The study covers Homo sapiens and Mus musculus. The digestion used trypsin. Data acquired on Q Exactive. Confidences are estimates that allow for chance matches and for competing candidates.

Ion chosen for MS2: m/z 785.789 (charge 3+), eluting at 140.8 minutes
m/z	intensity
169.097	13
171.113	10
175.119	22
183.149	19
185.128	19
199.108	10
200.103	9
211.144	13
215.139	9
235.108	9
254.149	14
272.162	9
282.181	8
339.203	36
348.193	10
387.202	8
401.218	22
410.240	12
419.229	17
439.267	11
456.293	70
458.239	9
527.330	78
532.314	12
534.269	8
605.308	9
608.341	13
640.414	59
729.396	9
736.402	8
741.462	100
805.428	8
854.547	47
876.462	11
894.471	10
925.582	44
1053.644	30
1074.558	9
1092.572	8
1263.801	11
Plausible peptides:
#1 ALSFLGFSAPTPIQALTLAPAIR, 0.99
Modifications: none | Theoretical neutral mass: 2354.3362 Da
Peaks accounted for:
169.10 AP internal
171.11 LG internal
175.12 y(1)
183.15 PI-CO internal
185.13 b(2)
199.11 PT internal
200.10 QA internal
211.14 PI internal
215.14 LT internal
235.11 SF internal
254.15 b(3)-H2O
272.16 b(3)
282.18 LAP internal
339.20 PIQ internal
348.19 LSF internal
401.22 b(4)-H2O
410.24 PIQA internal
419.23 b(4)
439.27 y(4)-NH3
456.29 y(4)
527.33 y(5)
532.31 b(5)
608.34 PTPIQA internal
640.41 y(6)
736.40 b(7)
741.46 y(7)
805.43 b(8)-H2O
854.55 y(8)
876.46 b(9)-H2O
894.47 b(9)
925.58 y(9)
1053.64 y(10)
1074.56 b(11)-H2O
1092.57 b(11)